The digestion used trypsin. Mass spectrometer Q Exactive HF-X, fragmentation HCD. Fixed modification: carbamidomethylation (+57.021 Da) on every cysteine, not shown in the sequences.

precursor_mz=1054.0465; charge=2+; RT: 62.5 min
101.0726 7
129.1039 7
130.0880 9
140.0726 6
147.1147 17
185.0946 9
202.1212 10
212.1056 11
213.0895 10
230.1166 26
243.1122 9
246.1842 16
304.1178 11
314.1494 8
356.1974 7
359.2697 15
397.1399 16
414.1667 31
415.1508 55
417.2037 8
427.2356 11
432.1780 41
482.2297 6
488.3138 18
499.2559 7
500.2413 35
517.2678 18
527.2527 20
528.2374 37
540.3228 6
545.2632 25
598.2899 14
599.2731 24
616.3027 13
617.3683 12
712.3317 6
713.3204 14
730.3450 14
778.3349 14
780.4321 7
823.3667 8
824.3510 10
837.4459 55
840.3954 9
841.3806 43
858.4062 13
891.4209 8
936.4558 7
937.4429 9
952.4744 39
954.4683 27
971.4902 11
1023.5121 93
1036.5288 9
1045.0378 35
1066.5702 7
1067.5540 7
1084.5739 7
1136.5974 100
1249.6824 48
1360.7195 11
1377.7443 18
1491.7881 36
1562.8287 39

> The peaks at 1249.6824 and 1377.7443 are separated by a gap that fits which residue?
Observed difference: 128.0619. Matching residue: glutamine (Q). Residue mass: 128.0586.

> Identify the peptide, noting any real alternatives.
1. QTSDIANQIIADGYEELVK (confident, 99%)

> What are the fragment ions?
y1 147.1147
y2 246.1842
y3 359.2697
y4 488.3138
y7 837.4459
y8 952.4744
y9 1023.5121
y10 1136.5974
y11 1249.6824
y12 1377.7443
y13 1491.7881
y14 1562.8287
b2 230.1166
b4 432.1780
b5 545.2632
b6 616.3027
b7 730.3450
b8 858.4062
b9 971.4902
b10 1084.5739
y1-H2O 129.1039
y1-NH3 130.0880
y12-NH3 1360.7195
b2-H2O 212.1056
b2-NH3 213.0895
b4-H2O 414.1667
b4-NH3 415.1508
b5-H2O 527.2527
b5-NH3 528.2374
b6-H2O 598.2899
b6-NH3 599.2731
b7-H2O 712.3317
b7-NH3 713.3204
b8-H2O 840.3954
b8-NH3 841.3806
b9-NH3 954.4683
b10-H2O 1066.5702
b10-NH3 1067.5540
a1 101.0726
a2 202.1212
a5 517.2678
precursor-H2O++ 1045.0378
NQ internal 243.1122
TSD internal 304.1178
ANQ internal 314.1494
NQI internal 356.1974
TSDI internal 417.2037
IANQ internal 427.2356

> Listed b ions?
b2, b4, b5, b6, b7, b8, b9 and b10.

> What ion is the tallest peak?
The peak at m/z 1136.5974 is the ion y10, which here means the last 10 residues (IADGYEELVK), charge 1+.

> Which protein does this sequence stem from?
Glycerol kinase (glpK, A0AAW9JWM7, Carnobacterium maltaromaticum), residues 107 to 125.

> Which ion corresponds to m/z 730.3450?
m/z 730.3450: b7, the first 7 residues (QTSDIAN), charge 1+.